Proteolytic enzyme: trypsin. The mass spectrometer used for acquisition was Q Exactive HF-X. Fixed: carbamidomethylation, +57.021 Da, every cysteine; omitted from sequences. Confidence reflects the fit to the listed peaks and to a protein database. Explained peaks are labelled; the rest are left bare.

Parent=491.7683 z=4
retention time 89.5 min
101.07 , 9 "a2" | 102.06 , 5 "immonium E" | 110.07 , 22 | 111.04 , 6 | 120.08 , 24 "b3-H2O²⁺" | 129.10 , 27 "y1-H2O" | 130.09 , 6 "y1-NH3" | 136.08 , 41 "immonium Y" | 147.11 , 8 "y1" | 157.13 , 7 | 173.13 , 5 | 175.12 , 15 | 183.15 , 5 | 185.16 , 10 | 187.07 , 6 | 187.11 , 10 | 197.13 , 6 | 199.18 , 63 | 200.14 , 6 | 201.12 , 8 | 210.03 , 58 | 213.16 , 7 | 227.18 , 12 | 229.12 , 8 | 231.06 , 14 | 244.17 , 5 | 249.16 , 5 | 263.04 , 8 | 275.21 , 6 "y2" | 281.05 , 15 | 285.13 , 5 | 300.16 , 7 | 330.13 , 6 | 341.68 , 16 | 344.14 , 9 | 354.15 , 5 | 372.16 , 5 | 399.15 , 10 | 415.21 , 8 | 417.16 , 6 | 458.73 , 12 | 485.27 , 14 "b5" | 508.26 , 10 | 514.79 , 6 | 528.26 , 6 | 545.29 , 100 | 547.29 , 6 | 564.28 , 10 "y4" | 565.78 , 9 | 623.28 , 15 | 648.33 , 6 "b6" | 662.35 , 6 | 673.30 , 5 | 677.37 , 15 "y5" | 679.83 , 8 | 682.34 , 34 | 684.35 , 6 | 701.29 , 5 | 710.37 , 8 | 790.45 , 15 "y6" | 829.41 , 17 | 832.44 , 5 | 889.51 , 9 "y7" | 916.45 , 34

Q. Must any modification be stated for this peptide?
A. None.

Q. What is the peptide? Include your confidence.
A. {"GAKVEYQDALVLLCEKK": "99%"}

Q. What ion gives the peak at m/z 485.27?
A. Identity of m/z 485.27: b5 - the first 5 residues (GAKVE), charge 1+.